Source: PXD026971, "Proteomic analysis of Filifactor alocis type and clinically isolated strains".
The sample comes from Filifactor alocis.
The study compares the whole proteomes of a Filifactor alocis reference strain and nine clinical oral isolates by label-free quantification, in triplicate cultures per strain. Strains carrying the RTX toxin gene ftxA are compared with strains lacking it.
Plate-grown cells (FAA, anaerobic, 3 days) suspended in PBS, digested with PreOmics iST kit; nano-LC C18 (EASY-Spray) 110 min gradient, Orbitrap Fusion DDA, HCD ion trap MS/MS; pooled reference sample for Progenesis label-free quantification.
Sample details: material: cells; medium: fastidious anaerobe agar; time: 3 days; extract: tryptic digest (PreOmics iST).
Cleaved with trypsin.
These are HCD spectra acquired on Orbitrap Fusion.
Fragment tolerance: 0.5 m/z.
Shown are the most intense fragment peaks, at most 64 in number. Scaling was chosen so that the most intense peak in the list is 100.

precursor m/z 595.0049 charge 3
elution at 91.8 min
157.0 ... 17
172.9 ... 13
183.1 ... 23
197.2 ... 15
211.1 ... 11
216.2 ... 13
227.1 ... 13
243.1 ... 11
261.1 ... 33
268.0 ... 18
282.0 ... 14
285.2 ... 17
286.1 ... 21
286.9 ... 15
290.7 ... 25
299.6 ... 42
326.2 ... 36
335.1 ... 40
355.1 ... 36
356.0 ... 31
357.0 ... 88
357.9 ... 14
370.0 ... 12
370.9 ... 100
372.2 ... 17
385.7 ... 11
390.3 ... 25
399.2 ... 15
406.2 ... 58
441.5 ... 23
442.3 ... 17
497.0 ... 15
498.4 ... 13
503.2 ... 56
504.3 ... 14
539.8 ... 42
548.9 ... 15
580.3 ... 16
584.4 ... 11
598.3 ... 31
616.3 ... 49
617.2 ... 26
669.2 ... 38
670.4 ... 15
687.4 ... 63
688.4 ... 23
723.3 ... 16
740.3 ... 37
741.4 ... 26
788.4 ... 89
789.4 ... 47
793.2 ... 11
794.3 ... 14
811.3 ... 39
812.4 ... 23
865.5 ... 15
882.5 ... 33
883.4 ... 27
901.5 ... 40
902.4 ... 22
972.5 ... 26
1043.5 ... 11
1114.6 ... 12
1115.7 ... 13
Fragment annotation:
ion	m/z
y2 +NK	261.1
y3 +E	390.3
y4 +I	503.2
y5 +I	616.3
y6 +A	687.4
y7 +T	788.4
y8 +L	901.5
y9 +A	972.5
y10 +A	1043.5
y11 +A	1114.6
b2 +PI	211.1
b6	598.3
b7 +A	669.2
b8 +A	740.3
b9 +A	811.3
b9^2+	406.2
b10 +A	882.5
b11^2+ +L	498.4
y2-H2O	243.1
b6-H2O	580.3
b8-NH3	723.3
b12-H2O^2+	539.8
a2	183.1
b12^2+ or y11-H2O^2+	548.9
b13^2+ or y12-H2O^2+	584.4
y4 M+1	504.3
y5 M+1	617.2
y6 M+1	688.4
y7 M+1	789.4
b9 M+1	812.4
y8 M+1	902.4
Best candidate: PIATNTAAAALTAIIENK - very strong
PTMs: none
Monoisotopic mass: 1781.9887 Da
Intensity explained: 54%
Cleavages seen: 12 of 17
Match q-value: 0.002
Protein match: Acetylornithine aminotransferase (argD, D6GTY0)
Cleavage: one end was not made by the enzyme